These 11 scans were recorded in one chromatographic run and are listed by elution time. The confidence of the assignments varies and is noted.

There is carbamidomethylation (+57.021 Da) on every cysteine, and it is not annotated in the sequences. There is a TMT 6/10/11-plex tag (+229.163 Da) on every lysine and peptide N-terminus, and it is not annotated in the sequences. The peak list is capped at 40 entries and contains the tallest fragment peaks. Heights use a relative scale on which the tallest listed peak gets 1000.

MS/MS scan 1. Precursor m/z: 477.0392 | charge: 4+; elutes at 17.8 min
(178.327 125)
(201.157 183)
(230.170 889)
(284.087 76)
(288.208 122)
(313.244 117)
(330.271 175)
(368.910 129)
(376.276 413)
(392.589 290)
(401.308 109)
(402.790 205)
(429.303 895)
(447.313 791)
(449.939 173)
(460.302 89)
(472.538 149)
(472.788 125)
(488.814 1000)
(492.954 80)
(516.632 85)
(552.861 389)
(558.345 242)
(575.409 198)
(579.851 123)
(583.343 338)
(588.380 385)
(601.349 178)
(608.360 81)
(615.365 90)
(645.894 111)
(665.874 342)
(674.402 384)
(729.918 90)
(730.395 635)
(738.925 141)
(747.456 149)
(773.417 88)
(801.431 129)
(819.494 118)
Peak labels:
mz,ion
376.276,y1
447.313,y2
729.918,b8²⁺
429.303,y2-H2O
558.345,y3-H2O
472.538,parent-H2O⁴⁺
472.788,parent-NH3⁴⁺
230.170,whole tag
Potential peptides: {"RTEEKVQEAK": "doubtful, 15%", "LEEEKAQRSK": "doubtful, 10%", "none of these": "leaning, 75%"}
Measured neutral mass: 1904.128 Da

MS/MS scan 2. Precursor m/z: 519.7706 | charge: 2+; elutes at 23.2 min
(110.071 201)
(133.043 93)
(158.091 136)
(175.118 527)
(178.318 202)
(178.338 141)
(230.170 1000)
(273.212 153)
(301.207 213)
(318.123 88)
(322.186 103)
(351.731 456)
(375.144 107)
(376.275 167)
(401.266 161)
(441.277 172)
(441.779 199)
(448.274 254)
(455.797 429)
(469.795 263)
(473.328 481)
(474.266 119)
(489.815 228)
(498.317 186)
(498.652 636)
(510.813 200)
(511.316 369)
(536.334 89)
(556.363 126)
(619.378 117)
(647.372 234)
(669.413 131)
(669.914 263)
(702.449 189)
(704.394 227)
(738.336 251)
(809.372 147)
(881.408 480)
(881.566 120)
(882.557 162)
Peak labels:
mz,ion
175.118,y1
738.336,y6
301.207,b1
448.274,b2
647.372,b4
704.394,b5
158.091,y1-NH3
318.123,y2-NH3
375.144,y3-NH3
273.212,a1
619.378,a4
133.043,Imm-C(cam)
230.170,whole tag
Potential peptides: {"AFAQGCR": "leaning, 75%", "none of these": "doubtful, 25%"}
Measured neutral mass: 1037.527 Da

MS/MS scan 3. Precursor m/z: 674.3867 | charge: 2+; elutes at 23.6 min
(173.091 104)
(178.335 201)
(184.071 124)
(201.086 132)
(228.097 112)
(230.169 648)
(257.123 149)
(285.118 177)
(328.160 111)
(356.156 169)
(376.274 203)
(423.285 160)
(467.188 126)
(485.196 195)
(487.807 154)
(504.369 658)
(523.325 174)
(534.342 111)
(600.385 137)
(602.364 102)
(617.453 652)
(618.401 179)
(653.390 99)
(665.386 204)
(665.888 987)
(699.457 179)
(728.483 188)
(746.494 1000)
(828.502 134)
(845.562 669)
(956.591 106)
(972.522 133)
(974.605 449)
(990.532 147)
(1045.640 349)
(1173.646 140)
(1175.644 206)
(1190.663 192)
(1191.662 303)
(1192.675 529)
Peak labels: none
Potential peptides: unknown
Measured neutral mass: 1346.759 Da

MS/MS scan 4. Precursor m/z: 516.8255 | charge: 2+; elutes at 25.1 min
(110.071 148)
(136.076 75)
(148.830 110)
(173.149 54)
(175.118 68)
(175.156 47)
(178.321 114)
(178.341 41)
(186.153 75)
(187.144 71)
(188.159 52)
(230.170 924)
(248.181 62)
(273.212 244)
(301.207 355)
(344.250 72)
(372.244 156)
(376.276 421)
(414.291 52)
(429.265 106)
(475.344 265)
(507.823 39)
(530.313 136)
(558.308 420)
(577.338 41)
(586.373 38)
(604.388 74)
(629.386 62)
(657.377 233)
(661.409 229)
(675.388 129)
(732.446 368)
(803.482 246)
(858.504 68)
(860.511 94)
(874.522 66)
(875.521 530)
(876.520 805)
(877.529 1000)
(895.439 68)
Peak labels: none
Potential peptides: unassigned
Measured neutral mass: 1031.636 Da

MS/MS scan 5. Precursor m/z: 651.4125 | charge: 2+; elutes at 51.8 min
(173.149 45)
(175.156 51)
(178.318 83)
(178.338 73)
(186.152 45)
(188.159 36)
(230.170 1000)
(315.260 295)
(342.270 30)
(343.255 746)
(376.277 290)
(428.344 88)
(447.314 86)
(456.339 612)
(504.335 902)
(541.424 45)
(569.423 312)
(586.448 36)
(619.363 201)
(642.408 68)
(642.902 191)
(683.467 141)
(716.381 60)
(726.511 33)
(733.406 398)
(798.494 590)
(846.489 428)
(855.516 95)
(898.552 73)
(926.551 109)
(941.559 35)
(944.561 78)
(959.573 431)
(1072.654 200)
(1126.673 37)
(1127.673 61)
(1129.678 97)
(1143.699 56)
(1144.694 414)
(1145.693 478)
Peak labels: none
Potential peptides: unknown
Measured neutral mass: 1300.810 Da

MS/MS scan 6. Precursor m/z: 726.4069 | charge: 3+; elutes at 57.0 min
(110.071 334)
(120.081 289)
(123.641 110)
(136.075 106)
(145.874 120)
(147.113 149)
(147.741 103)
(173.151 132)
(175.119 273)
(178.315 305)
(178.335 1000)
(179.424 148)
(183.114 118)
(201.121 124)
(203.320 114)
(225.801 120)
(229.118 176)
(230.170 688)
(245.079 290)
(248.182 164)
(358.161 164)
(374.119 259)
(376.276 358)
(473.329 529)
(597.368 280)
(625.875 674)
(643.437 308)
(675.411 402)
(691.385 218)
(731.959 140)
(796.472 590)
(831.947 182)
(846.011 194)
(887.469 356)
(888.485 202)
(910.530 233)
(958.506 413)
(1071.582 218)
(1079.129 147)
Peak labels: none
Potential peptides: no reliable match
Measured neutral mass: 2176.199 Da

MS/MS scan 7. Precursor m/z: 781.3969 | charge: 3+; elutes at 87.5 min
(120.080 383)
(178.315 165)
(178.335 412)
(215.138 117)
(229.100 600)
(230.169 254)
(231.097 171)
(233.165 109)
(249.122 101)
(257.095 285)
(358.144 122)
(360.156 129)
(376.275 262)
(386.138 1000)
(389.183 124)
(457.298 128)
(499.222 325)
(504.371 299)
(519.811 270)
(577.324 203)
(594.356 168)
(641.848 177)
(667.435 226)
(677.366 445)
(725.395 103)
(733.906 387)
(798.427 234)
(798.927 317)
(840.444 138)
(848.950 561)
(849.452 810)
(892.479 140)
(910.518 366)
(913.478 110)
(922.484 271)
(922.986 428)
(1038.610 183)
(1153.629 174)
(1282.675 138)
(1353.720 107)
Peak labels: none
Potential peptides: no confident match
Measured neutral mass: 2341.169 Da

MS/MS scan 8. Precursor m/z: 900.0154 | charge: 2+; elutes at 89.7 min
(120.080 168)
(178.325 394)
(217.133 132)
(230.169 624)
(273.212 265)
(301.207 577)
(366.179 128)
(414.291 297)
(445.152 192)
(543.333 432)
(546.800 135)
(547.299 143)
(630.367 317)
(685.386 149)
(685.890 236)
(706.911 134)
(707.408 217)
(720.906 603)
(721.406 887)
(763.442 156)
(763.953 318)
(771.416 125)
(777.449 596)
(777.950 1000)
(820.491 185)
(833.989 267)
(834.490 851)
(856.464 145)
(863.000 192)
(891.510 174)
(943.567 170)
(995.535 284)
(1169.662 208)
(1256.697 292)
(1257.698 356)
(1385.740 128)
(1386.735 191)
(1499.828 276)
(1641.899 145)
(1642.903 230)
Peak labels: none
Potential peptides: no peptide assigned
Measured neutral mass: 1798.016 Da

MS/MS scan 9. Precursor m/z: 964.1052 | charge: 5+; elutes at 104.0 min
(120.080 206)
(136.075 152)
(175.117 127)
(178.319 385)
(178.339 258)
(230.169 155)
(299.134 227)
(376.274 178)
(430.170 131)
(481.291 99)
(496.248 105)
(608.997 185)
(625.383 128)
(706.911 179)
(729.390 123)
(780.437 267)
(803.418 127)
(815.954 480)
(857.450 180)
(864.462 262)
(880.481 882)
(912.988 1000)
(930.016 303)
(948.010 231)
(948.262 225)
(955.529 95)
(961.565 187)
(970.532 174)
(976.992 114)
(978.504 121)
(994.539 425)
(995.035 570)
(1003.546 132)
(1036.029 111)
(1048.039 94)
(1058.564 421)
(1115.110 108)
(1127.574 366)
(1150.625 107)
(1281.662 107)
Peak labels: none
Potential peptides: no reliable match
Measured neutral mass: 4815.490 Da

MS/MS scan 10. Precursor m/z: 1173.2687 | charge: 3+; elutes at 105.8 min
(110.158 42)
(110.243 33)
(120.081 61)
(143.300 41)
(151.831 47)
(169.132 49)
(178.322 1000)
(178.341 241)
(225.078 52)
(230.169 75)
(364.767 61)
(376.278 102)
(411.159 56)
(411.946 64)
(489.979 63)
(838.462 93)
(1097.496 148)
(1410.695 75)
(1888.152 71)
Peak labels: none
Potential peptides: not identified
Measured neutral mass: 3516.784 Da

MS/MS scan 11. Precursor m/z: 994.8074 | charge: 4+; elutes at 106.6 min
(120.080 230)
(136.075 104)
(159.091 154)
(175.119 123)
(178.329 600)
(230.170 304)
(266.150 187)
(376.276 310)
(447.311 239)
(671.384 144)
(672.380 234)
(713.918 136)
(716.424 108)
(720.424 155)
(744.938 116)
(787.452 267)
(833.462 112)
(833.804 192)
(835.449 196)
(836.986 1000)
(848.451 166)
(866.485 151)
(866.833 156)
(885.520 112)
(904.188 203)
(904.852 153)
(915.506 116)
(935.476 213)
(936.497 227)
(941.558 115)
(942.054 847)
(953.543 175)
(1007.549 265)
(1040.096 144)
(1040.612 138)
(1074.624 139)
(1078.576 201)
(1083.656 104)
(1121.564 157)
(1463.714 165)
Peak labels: none
Potential peptides: none found
Measured neutral mass: 3975.200 Da

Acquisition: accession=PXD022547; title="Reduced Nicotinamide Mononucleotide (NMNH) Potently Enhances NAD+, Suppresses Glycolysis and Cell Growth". The sample originates from Homo sapiens. Proteins extracted in 8 M urea, reduced, alkylated, trypsin digested 14 h, TMT sixplex labelled, pooled, desalted, HPLC fractionated; nano-LC-MS/MS on Orbitrap Fusion Lumos in data-dependent acquisition. The sample: material: cultured cells. The proteins underwent trypsin digestion. The instrument in this experiment was Orbitrap Fusion Lumos; ions were fragmented by HCD.